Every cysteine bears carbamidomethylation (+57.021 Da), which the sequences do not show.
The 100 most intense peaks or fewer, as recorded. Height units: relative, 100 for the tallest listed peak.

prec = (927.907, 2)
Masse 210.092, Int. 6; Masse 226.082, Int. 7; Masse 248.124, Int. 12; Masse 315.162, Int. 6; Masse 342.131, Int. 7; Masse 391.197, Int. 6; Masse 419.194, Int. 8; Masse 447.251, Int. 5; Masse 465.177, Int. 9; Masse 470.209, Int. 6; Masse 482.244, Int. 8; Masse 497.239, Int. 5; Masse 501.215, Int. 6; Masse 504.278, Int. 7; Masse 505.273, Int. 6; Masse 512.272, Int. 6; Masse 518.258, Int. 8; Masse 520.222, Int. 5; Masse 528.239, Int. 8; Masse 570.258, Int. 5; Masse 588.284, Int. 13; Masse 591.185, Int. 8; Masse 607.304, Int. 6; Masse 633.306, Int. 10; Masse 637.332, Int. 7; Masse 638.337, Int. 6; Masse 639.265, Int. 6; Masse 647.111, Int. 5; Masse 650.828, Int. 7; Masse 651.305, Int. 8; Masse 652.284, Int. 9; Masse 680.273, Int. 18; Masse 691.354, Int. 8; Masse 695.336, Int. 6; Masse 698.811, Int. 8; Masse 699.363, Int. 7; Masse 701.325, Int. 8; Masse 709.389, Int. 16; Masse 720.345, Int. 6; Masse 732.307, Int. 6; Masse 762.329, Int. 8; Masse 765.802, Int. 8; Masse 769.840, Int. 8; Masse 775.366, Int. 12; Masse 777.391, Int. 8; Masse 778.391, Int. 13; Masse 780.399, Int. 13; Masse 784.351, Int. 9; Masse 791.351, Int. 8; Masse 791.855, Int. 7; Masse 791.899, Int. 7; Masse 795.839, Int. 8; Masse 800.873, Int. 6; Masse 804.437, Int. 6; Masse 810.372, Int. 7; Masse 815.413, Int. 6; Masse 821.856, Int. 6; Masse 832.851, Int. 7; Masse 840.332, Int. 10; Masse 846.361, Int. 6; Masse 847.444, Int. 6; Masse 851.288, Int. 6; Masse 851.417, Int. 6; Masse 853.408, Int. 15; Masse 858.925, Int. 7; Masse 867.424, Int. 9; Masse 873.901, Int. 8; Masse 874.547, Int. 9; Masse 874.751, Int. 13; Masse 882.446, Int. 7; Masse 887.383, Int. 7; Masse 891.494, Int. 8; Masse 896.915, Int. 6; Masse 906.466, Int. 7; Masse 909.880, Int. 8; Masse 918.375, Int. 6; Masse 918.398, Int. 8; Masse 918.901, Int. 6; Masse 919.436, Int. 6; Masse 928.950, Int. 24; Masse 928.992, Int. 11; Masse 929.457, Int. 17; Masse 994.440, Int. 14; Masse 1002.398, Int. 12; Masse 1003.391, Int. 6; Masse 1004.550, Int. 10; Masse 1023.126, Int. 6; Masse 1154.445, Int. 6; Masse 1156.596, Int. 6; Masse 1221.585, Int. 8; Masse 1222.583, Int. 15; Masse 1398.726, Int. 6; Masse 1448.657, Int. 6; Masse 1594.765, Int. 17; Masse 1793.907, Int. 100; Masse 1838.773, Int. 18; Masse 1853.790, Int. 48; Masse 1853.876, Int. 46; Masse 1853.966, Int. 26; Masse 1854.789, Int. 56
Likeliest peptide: FKDFVSEYM(+15.99)LNGCTQ
Chance of being right: 0.90
Modified residues: oxidation on M9
Formula: C81H119N19O27S2
Stretches of unproven order: F1-D3, F4-V5, S6-E7, Y8-N11, G12-C13, T14-Q15
Interpreted peaks:
mz,ion
1854.789,p
853.408,b7
1002.398,y8
248.124,y2
465.177,y4
795.839,b13-NH3++
637.332,b5
391.197,b3
846.361,b14-NH3++

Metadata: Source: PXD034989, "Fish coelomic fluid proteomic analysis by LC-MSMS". Cleaved with trypsin. Acquisition was done on timsTOF Pro.